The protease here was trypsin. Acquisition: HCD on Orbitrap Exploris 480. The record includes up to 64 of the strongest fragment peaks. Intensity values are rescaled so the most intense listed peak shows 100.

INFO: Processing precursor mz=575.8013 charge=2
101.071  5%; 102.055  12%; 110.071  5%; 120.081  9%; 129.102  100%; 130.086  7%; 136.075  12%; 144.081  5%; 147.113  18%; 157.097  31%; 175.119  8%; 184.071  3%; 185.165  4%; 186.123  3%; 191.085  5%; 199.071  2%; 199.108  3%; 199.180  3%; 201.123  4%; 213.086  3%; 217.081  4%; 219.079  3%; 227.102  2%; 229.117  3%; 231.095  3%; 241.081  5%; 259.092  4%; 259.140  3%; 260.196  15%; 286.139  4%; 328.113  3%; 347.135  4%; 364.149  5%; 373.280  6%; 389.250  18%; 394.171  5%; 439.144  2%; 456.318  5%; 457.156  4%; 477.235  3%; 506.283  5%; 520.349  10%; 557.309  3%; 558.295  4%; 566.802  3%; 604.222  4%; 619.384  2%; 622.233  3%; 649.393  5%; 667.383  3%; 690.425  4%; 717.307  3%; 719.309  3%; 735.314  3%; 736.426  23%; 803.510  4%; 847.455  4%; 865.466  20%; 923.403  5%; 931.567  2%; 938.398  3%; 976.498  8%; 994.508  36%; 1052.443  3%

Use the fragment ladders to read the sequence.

For precursor m/z 575.8013 and charge 2+: neutral mass 1149.588 Da.

The y ions, taken from the C-terminus, build up from water plus a proton (19.018):
y1 147.113: +128.095 = K
y2 260.196: +113.083 = L/I
y3 373.280: +113.084 = L/I
y4 520.349: +147.069 = F
y5 649.393: +129.044 = E
y6 736.426: +87.033 = S
y7 865.466: +129.040 = E
y8 994.508: +129.042 = E
Remaining mass between the last y ion and MH+: 156.09 = possibly R, or G + V (order not shown)

b series, read from the N-terminus, starting from a proton (1.007):
b? 157.097: +156.090 = possibly R, or G + V (order not shown)
b? 286.139: +129.042 = E

Reading, N- to C-terminus: <156.090>EESEFLLK (unresolved stretches are given as masses). L stands for leucine or isoleucine, which have the same mass.

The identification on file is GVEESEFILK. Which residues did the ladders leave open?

- GV: calculated 156.090, observed 156.090
The whole peptide comes to 1149.592 Da, against 1149.588 measured.

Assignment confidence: 99%
Marked peaks:
m/z 102.06: immonium E
m/z 120.08: immonium F
m/z 129.10: a2
m/z 130.09: y1-NH3
m/z 147.11: y1
m/z 157.10: b2
m/z 199.07: int ES-H2O
m/z 201.12: int VE-CO
m/z 217.08: int ES
m/z 229.12: int VE
m/z 231.10: int EE-CO
m/z 241.08: int EE-H2O
m/z 259.09: int EE
m/z 260.20: y2
m/z 286.14: b3
m/z 364.15: int SEF
m/z 373.28: y3
m/z 477.24: int SEFI
m/z 520.35: y4
m/z 566.80: p-H2O++
m/z 649.39: y5
m/z 736.43: y6
m/z 847.46: y7-H2O
m/z 865.47: y7
m/z 976.50: y8-H2O
m/z 994.51: y8